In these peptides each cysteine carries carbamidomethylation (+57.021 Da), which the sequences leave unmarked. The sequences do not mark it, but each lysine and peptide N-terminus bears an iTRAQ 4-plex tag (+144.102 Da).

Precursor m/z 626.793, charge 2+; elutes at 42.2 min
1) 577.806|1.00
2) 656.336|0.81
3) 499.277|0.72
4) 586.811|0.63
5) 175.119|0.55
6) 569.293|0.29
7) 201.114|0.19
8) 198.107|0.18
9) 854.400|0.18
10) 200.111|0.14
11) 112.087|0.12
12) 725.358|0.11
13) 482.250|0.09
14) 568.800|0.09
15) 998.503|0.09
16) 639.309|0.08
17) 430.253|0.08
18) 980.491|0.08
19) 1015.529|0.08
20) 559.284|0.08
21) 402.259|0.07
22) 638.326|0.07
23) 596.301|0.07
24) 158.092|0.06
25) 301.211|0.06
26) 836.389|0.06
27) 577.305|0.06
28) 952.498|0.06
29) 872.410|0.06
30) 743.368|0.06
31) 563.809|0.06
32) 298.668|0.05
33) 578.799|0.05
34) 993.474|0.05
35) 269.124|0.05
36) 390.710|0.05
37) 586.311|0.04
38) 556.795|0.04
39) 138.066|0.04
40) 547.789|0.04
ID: RES[+79.9663]PPSAER, probability 0.99
Modified residues: phosphorylation on S3; Elemental formula: C45[13C]3H82N16[15N]O20P; Theoretical neutral mass: 1251.5731 Da; Explained intensity: 62%; Backbone bonds with an ion: 5 of 8; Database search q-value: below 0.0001; From protein: Tensin-3 (Tns3, Q5SSZ5); Position in protein: 932-940
Peak labels: imm. R-NH3 at 112.087, y1-NH3 at 158.092, y1 at 175.119, b4-H3PO4++ at 298.668, b1 at 301.211, b6-H3PO4++ at 390.710, a2 at 402.259, b2 at 430.253, b3-H3PO4 at 499.277, y5 at 559.284, parent-H3PO4++ at 577.806, y6-H2O at 638.326, y6-NH3 at 639.309, y6 at 656.336, y7-H3PO4 at 725.358, y8-H3PO4 at 854.400, b8-H3PO4 at 980.491

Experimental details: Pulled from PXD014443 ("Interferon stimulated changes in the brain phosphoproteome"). Taxon: Mus musculus. The study asks how type I interferon (IFN-α) changes protein phosphorylation in the brain. Primary mouse microglia and astrocytes were treated with IFN-α for 0, 5, 15 and 30 min, and cerebella of transgenic GIFN39 mice with brain-targeted IFN-α production were compared with wild-type mice. Conditions were multiplexed with isobaric labels, and peptides were split into phospho-enriched and non-phosphorylated populations with HILIC fractionation. Conditions of this sample: material: primary astrocytes; extract: singly phosphorylated peptides; fraction: 2. Digestion was done with trypsin. Data were collected on Q Exactive.